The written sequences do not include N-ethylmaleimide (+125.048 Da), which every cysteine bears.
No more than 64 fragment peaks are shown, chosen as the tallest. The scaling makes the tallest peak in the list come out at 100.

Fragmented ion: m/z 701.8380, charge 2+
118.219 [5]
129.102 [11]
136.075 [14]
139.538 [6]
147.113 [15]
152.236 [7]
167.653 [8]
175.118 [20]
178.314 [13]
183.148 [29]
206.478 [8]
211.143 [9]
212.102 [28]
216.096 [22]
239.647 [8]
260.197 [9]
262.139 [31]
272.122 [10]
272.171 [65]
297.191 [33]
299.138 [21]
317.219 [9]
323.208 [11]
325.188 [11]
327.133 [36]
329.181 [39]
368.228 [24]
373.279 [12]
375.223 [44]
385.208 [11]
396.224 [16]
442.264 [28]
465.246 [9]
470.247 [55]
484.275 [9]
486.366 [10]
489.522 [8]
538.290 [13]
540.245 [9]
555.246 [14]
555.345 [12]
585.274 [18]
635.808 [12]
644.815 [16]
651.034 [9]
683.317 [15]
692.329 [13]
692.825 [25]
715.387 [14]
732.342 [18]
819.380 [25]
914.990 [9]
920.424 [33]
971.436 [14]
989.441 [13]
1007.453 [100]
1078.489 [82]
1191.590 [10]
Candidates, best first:
* GGPIASTSFN(deam)HTGR, probability 99%
Modified residues: deamidation on N10
Elemental formula: C59H91N19O21
Monoisotopic mass: 1401.6637 Da
Mass error: -1.6 ppm
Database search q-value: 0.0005
Measured neutral mass: 1401.661 Da
Residues the ladder does not order: H11-G13
Matched peaks: 175.118 = y1, 183.148 = internal PI-CO, 211.143 = internal PI, 212.102 = b3, 297.191 = a4, 325.188 = b4, 368.228 = a5, 396.224 = b5, 465.246 = b6-H2O, 470.247 = y4, 585.274 = y5, 635.808 = y12-H2O++, 644.815 = y12++, 692.825 = p-H2O++, 732.342 = y6, 819.380 = y7, 920.424 = y8, 989.441 = y9-H2O, 1007.453 = y9, 1078.489 = y10, 1191.590 = y11

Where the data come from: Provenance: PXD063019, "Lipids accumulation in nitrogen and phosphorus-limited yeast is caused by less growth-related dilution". Species in the dataset: Yarrowia lipolytica and Rhodotorula toruloides. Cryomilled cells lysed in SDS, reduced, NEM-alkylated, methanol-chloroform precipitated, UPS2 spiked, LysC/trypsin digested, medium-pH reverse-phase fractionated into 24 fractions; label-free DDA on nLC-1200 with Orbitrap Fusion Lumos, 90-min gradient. Sample details: strain: IFO0880; material: cells; method: label-free data-dependent acquisition, Orbitrap Fusion Lumos. Cleavage enzyme: trypsin. Precursor fragmentation: HCD.